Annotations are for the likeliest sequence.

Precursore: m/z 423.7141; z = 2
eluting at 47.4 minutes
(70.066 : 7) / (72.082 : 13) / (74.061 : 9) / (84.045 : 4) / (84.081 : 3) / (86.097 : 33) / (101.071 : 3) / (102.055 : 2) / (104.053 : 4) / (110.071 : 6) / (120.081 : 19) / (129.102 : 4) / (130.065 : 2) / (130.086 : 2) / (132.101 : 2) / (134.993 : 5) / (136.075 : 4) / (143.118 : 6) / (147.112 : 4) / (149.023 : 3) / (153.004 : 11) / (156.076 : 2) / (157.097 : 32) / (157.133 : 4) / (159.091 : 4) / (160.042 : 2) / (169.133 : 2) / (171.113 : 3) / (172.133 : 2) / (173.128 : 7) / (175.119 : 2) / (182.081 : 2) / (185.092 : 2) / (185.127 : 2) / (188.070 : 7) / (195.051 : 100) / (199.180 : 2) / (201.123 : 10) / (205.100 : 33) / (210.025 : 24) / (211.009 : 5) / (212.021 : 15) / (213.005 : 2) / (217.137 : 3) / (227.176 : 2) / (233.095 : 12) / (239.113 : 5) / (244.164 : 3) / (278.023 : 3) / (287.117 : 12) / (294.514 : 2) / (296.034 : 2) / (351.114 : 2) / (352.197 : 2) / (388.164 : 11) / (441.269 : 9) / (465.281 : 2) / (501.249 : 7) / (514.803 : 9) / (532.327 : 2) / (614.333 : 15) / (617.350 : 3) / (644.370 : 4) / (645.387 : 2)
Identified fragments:
287.117: y2
388.164: y3
501.249: y4
614.333: y5
233.095: b2
74.061: a1
205.100: a2
352.197: internal-ITH
465.281: internal-LITH
86.097: imm L/I
104.053: imm M
110.071: imm H
Candidate sequences:
- TMLITHM	low, 60%

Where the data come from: Species of origin: Homo sapiens. Sample details: material: nasal mucosa tissue; clinical group: chronic rhinosinusitis. Protease used: trypsin. Instrument: Q Exactive HF (fragmentation by HCD).